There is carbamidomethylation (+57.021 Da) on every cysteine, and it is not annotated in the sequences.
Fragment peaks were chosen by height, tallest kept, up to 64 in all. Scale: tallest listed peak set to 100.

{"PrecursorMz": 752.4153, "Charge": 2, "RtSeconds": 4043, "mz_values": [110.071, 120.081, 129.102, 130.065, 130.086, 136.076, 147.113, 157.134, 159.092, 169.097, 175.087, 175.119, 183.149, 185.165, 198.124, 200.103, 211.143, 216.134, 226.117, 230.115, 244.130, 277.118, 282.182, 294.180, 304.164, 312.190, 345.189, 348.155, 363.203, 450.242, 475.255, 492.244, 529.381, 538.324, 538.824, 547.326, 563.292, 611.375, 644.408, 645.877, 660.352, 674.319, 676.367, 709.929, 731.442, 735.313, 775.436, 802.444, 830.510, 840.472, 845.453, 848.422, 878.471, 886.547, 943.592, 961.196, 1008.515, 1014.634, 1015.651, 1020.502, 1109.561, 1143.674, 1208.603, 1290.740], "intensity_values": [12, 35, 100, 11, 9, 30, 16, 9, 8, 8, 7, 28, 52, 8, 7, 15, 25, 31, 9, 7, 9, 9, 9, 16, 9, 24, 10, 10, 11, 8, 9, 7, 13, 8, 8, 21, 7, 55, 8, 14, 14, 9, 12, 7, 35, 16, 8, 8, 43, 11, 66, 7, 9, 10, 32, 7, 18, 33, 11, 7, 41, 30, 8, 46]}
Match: LAPITYPQGLTMAK (almost certain, 99%)
Modified residues: none
Monoisotopic mass: 1502.8167 Da
Explained intensity: 27%
Bonds covered: 7 of 13
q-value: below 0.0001
From protein: Ras-related protein Rac1 (A0A7M7QIE6)
Position in protein: 134-147
Organism: Nasonia vitripennis
Order not shown by the fragments: L1-A2, P7-L10, T11-A13
Fragment assignments: 129.102: y1-H2O, 130.086: y1-NH3, 136.076: imm. Y, 147.113: y1, 157.134: a2, 282.182: b3, 450.242: y4, 660.352: y12 2+, 845.453: y8, 1008.515: y9, 1109.561: y10

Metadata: Species of origin: Nasonia vitripennis. Proteomic profiling of heads, legs and testes of Nasonia vitripennis males across four successive pupal stages (white, red-eyed white, bicolor, black nymph), with a focus on testis differentiation. Each tissue and stage was sampled as three independent pools of 64 wasps. The proteins underwent trypsin digestion. Run on Q Exactive HF.